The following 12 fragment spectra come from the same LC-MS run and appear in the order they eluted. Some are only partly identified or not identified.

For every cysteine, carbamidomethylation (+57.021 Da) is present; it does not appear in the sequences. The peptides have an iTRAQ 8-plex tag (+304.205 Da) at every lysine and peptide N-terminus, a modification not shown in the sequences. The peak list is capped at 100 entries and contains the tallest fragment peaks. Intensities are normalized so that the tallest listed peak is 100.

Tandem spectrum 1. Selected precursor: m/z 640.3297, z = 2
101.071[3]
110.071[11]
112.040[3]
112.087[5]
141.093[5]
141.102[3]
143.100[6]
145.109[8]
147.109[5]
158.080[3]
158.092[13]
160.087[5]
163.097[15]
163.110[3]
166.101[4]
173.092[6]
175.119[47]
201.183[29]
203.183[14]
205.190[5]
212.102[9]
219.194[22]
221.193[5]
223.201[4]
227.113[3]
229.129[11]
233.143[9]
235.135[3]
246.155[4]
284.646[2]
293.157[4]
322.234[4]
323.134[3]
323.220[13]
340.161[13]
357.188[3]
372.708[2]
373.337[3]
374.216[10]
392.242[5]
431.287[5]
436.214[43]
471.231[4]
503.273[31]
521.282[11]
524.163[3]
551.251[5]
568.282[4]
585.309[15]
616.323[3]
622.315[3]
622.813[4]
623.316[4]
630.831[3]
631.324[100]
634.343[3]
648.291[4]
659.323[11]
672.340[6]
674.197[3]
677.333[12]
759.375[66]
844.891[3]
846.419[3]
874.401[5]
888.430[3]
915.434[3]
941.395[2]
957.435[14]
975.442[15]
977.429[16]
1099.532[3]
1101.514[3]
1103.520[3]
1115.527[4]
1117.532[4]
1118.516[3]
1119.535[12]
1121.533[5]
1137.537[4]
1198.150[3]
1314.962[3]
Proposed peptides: unassigned
Neutral mass: 1278.645 Da

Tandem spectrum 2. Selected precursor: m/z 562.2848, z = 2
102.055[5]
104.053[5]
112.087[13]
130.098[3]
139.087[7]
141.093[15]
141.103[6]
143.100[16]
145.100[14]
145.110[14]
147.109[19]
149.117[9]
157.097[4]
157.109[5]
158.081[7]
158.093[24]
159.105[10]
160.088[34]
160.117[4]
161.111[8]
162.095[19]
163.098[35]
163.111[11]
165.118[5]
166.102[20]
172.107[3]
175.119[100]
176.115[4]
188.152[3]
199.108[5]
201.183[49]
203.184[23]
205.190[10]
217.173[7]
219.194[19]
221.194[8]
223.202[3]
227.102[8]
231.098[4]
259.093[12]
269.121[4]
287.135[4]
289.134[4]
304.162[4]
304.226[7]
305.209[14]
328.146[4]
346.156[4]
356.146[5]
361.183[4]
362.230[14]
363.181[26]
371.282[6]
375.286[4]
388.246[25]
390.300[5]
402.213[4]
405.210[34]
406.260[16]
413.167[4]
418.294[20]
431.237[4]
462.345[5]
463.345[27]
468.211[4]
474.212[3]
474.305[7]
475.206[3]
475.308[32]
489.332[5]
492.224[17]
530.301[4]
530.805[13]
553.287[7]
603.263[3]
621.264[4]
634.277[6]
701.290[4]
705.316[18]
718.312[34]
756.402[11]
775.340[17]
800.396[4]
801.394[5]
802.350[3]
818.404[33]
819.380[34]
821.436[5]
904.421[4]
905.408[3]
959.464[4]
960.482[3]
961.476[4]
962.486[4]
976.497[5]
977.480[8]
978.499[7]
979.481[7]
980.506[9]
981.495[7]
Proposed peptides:
1) TPEEGMR	good
Theoretical neutral mass: 1122.5646 Da
Protein's organism: Microcystis aeruginosa
Neutral mass: 1122.555 Da
Explained peaks: 175.119 y1, 718.312 y6, 363.181 y3, 158.093 y1-NH3, 492.224 y4, 406.260 b1, 112.087 imm. R-NH3, 553.287 parent-H2O^2, 102.055 imm. E, 104.053 imm. M, 157.109 y1-H2O, 356.146 int PEE, 701.290 y6-NH3, 289.134 y2-NH3, 413.167 int PEEG, 621.264 y5, 346.156 y3-NH3, 603.263 y5-H2O, 474.212 y4-H2O

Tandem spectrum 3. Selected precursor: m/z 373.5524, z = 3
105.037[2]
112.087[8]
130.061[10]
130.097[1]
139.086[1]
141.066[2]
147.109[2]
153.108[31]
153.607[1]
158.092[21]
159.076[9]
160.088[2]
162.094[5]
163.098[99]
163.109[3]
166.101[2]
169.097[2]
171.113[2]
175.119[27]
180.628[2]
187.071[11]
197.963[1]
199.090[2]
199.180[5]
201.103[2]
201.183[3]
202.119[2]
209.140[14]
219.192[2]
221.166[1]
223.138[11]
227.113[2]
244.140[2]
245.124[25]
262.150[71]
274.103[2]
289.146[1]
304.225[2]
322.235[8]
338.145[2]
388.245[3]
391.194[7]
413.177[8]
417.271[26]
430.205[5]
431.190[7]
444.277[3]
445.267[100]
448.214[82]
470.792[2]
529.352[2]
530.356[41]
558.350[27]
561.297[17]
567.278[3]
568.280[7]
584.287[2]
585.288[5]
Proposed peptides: no reliable match
Neutral mass: 1117.635 Da

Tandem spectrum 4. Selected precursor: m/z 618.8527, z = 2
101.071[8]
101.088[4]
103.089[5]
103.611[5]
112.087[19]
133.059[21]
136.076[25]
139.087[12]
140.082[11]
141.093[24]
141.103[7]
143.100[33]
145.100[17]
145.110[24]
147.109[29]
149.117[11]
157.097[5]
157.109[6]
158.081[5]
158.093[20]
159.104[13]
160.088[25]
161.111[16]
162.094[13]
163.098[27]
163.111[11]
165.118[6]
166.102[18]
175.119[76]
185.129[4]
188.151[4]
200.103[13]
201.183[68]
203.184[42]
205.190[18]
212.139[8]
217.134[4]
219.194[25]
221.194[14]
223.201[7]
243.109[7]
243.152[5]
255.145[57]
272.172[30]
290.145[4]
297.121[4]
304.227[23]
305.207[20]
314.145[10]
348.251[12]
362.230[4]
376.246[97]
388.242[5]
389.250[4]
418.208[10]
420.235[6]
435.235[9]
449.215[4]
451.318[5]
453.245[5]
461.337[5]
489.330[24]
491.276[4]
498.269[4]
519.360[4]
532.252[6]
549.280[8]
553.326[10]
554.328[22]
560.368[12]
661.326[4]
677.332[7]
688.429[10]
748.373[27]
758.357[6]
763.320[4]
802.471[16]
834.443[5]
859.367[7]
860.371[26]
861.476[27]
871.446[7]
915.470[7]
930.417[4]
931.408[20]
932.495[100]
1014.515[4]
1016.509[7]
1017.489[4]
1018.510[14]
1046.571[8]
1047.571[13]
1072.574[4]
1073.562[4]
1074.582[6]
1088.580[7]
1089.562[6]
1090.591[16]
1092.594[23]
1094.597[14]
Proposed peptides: no peptide assigned
Neutral mass: 1235.691 Da

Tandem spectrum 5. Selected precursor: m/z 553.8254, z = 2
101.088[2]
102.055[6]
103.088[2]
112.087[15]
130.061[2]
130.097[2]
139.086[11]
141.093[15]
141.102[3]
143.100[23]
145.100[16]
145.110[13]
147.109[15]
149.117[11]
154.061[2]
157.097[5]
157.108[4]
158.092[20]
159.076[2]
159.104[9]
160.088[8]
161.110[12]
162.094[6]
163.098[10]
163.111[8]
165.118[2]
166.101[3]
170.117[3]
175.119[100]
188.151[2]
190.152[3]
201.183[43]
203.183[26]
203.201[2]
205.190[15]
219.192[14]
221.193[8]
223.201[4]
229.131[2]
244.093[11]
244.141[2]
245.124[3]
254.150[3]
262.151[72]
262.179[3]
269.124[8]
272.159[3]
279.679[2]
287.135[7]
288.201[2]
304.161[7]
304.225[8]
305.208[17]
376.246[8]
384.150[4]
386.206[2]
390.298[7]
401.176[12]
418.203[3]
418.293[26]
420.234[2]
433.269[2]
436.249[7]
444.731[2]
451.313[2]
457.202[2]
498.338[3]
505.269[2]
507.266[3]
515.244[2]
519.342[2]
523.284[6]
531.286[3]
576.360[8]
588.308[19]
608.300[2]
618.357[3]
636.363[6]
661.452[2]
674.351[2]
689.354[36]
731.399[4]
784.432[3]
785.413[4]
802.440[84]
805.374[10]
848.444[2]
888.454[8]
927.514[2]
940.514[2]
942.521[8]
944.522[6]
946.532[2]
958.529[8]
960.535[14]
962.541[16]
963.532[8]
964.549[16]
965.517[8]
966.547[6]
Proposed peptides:
1) ITGLNER	fair
Neutral mass: 1105.636 Da
Explained peaks: 175.119 y1, 689.354 y6, 418.293 b1, 158.092 y1-NH3, 588.308 y5, 112.087 imm. R-NH3, 401.176 y3-NH3, 576.360 b3, 304.161 y2, 390.298 a1, 287.135 y2-NH3, 102.055 imm. E, 157.108 y1-H2O, 531.286 y4, 418.203 y3, 254.150 int TGL-H2O, 272.159 int TGL, 519.342 b2

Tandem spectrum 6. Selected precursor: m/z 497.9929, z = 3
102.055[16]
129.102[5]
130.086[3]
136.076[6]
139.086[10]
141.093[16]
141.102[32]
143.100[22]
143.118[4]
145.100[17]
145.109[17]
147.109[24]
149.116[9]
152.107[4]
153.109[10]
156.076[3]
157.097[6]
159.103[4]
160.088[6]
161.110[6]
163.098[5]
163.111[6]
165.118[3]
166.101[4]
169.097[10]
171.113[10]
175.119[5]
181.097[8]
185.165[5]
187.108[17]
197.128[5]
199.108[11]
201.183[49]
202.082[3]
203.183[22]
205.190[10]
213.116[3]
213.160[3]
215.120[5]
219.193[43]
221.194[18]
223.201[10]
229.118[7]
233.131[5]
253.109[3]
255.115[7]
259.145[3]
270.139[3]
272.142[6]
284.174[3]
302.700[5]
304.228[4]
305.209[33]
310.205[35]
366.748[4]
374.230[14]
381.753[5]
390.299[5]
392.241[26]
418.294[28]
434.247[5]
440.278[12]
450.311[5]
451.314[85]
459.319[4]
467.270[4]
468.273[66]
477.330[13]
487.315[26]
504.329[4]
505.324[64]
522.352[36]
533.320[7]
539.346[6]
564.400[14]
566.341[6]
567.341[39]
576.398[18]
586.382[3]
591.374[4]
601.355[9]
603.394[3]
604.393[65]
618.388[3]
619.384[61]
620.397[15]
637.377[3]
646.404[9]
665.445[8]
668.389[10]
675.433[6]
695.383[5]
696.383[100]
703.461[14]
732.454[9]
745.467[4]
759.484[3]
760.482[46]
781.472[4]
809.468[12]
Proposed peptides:
1) SLVVGIPAK	firm
Theoretical neutral mass: 1490.9646 Da
Protein's organism: Microcystis aeruginosa
Neutral mass: 1490.957 Da
Explained peaks: 451.314 y1, 604.393 b3, 505.324 b2, 760.482 b5, 522.352 y2, 310.205 y3^2, 305.209 whole tag, 392.241 b1, 487.315 b2-H2O, 576.398 a3, 703.461 b4, 477.330 a2, 366.748 y4^2, 586.382 b3-H2O

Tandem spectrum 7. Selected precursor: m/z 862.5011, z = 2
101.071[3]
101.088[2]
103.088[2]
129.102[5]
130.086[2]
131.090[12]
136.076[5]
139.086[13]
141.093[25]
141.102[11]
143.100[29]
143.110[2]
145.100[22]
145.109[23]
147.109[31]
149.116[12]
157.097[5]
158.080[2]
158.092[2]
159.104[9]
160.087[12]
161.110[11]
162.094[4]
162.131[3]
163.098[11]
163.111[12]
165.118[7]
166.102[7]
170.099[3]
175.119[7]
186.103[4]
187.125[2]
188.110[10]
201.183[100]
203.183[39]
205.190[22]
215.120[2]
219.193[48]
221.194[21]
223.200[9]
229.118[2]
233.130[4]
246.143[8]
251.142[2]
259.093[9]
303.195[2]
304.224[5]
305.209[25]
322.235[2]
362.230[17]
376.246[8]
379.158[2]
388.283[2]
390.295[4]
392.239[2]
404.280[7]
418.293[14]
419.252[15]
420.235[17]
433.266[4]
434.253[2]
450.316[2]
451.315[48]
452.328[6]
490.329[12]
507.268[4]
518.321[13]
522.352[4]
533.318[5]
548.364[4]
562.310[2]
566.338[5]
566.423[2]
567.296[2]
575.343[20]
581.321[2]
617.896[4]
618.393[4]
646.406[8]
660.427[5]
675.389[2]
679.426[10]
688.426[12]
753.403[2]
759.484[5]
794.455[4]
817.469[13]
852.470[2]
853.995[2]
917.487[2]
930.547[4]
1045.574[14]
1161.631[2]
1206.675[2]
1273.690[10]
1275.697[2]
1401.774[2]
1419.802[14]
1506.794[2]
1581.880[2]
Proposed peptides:
1) GGVGIELDLDK	firm
Theoretical neutral mass: 1722.9977 Da
Protein's organism: Microcystis aeruginosa
Neutral mass: 1722.988 Da
Explained peaks: 451.315 y1, 305.209 whole tag, 575.343 b4, 362.230 b1, 419.252 b2, 1045.574 b8, 817.469 b6, 518.321 b3, 490.329 a3, 688.426 b5, 1273.690 b10, 679.426 y3, 660.427 a5, 566.338 y2, 794.455 y4, 930.547 b7, 1206.675 y8, 853.995 parent-NH3^2

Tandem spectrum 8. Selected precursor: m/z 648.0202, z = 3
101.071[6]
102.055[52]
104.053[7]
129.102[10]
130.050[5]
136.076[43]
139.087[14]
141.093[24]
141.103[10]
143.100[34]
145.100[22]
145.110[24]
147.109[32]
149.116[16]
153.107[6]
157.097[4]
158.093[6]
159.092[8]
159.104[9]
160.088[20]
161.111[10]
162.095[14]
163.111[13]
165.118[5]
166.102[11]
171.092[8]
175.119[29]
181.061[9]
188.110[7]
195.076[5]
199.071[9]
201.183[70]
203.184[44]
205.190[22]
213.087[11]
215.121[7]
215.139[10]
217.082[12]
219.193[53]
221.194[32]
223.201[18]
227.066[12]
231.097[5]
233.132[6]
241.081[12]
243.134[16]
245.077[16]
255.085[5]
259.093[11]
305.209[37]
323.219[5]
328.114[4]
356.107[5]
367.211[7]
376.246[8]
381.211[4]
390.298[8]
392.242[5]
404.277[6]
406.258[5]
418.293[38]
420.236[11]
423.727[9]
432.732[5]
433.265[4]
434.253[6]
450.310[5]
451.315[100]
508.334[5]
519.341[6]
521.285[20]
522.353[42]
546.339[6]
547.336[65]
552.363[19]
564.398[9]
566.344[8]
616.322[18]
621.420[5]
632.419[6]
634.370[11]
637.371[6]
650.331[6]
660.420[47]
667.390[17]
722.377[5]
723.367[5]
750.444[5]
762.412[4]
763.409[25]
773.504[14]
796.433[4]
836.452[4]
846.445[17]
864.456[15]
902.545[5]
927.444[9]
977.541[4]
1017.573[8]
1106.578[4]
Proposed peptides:
1) IEIIEDEEDTK	firm
Theoretical neutral mass: 1941.0404 Da
Protein's organism: Microcystis aeruginosa
Neutral mass: 1941.039 Da
Explained peaks: 451.315 y1, 547.336 b2, 102.055 imm. E, 660.420 b3, 418.293 b1, 305.209 whole tag, 552.363 y2, 667.390 y3, 773.504 b4, 1017.573 b6, 390.298 a1, 632.419 a3, 519.341 a2, 902.545 b5, 796.433 y4

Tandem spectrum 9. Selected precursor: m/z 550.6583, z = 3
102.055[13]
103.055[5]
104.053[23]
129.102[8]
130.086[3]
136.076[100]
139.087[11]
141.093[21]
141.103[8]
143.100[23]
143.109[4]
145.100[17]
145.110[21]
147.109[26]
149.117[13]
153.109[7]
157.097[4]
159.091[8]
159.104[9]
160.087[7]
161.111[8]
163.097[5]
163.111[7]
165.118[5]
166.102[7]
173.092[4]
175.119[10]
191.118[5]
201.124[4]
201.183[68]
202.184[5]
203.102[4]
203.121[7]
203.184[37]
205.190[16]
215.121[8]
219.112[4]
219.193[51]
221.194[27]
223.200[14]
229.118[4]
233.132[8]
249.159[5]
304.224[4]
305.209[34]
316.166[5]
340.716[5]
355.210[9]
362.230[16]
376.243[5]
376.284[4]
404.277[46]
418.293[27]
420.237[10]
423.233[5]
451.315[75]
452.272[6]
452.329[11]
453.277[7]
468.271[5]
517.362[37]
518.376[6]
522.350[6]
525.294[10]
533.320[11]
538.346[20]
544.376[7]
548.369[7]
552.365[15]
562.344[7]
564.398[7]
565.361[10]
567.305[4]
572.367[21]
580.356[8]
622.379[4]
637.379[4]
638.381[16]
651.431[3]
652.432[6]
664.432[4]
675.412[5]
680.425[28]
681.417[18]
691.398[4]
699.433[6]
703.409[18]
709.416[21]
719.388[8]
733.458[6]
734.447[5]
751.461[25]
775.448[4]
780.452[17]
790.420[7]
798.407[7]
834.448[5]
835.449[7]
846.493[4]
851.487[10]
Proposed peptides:
1) VIYAFATEK	good
Theoretical neutral mass: 1648.9650 Da
Protein's organism: Microcystis aeruginosa
Neutral mass: 1648.953 Da
Explained peaks: 136.076 imm. Y, 451.315 y1, 404.277 b1, 517.362 b2, 305.209 whole tag, 680.425 b3, 751.461 b4, 102.055 imm. E, 580.356 y2, 562.344 y2-H2O, 733.458 b4-H2O, 652.432 a3, 376.284 a1, 567.305 y7^2

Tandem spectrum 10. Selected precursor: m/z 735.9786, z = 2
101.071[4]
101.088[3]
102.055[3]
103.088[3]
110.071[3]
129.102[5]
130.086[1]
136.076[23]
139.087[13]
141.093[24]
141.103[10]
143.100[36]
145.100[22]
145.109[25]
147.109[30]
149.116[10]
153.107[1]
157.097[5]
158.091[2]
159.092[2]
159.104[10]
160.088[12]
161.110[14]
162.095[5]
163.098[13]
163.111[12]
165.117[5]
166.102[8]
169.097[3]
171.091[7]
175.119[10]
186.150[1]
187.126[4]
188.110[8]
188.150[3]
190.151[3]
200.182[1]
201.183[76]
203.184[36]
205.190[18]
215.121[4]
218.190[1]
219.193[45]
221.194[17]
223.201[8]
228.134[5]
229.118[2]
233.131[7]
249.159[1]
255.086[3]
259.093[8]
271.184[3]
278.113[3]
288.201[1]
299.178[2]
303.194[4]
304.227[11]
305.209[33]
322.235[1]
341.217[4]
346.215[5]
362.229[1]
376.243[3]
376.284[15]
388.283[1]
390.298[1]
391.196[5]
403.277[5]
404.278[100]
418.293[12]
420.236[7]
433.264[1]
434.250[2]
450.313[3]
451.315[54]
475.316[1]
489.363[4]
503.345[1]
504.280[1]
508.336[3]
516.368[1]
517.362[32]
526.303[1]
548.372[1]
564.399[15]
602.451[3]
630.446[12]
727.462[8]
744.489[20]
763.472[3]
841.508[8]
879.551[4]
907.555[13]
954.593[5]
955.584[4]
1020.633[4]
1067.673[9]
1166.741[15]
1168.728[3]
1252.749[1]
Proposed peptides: none found
Neutral mass: 1469.943 Da

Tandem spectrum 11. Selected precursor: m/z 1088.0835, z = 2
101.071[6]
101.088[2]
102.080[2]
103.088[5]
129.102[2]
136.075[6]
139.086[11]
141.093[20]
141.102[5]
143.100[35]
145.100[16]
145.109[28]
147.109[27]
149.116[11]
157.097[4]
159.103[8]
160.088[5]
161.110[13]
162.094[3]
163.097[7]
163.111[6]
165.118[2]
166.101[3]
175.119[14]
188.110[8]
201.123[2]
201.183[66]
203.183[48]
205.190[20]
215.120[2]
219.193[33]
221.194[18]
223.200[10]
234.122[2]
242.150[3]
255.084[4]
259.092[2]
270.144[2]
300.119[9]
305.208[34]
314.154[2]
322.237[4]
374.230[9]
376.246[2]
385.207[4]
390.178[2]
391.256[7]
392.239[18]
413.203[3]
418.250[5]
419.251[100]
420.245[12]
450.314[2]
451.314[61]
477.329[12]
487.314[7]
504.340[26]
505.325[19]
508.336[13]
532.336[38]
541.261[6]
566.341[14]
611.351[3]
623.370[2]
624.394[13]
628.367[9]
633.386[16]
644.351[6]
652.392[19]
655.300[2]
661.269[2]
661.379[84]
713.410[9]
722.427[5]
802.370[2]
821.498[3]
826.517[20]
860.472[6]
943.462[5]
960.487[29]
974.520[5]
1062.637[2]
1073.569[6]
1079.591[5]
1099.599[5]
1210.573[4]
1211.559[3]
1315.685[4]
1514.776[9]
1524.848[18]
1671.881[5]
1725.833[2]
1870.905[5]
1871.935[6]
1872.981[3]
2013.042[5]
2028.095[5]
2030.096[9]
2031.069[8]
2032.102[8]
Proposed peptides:
1) NLEPSDIQNFFDK	good
Theoretical neutral mass: 2174.1469 Da
Protein's organism: Microcystis aeruginosa
Neutral mass: 2174.152 Da
Explained peaks: 419.251 b1, 661.379 b3, 451.314 y1, 532.336 b2, 960.487 b6, 504.340 a2, 633.386 a3, 566.341 y2, 300.119 int PSD, 713.410 y3, 1514.776 y10, 391.256 a1, 1073.569 b7, 644.351 b3-NH3, 541.261 int PSDIQ, 101.071 imm. Q, 860.472 y4, 974.520 y5, 943.462 b6-NH3, 1315.685 b9, 413.203 int PSDI, 655.300 int PSDIQN, 390.178 int QNF

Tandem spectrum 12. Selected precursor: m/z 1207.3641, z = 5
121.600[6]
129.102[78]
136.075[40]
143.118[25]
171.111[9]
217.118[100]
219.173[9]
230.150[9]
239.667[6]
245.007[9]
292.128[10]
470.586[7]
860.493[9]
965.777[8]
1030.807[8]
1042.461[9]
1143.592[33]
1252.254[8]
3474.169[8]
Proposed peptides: unknown
Neutral mass: 6031.784 Da

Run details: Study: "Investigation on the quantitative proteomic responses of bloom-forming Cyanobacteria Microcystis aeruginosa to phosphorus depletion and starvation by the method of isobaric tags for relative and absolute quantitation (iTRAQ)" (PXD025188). Sample source (organism): Microcystis aeruginosa. Sample details: strain: FACHB-905; material: cells; medium: BG-11 with varied phosphorus; time: 7 days; mixed conditions: phosphorus 5.4 mg/L (2 replicates), 0.054 mg/L (3 replicates), 0 mg/L (3 replicates); fraction: SCX fraction 6. The digesting enzyme was trypsin. Instrument used: Q Exactive HF. Fragmentation used: HCD.